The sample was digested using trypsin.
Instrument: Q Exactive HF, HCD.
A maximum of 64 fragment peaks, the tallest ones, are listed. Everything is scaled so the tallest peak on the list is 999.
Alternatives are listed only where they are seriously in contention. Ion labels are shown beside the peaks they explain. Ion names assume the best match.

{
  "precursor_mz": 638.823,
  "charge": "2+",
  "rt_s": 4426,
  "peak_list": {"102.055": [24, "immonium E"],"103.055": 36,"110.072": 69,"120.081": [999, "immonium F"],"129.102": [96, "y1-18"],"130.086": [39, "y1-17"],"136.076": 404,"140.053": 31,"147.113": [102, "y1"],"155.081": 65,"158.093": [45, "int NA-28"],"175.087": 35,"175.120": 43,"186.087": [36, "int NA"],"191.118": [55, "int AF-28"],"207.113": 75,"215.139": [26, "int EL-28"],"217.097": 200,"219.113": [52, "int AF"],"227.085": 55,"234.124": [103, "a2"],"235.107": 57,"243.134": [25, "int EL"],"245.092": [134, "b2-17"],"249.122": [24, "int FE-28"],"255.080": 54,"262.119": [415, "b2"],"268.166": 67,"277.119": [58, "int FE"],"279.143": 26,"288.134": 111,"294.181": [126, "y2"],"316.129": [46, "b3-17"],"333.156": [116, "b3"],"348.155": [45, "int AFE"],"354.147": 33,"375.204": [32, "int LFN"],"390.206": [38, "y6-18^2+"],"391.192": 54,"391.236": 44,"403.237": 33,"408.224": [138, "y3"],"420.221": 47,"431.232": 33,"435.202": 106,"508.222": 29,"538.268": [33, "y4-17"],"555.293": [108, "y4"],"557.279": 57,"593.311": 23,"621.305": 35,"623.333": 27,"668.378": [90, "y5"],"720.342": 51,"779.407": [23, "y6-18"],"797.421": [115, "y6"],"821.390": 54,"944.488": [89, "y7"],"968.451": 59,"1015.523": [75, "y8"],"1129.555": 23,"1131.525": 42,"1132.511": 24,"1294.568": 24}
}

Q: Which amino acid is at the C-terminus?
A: Lysine, written K.

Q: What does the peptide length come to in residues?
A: 10 amino acid residues.

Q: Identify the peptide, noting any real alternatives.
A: FNAFELFNFK
Assignment confidence: almost certain, 99%

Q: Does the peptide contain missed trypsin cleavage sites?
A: There are none.

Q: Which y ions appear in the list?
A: y1, y2, y3, y4, y5, y6, y7 and y8.

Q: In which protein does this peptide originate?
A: Mediator of RNA polymerase II transcription subunit 23 (MED23, Q9W1X7), residues 1175 to 1184.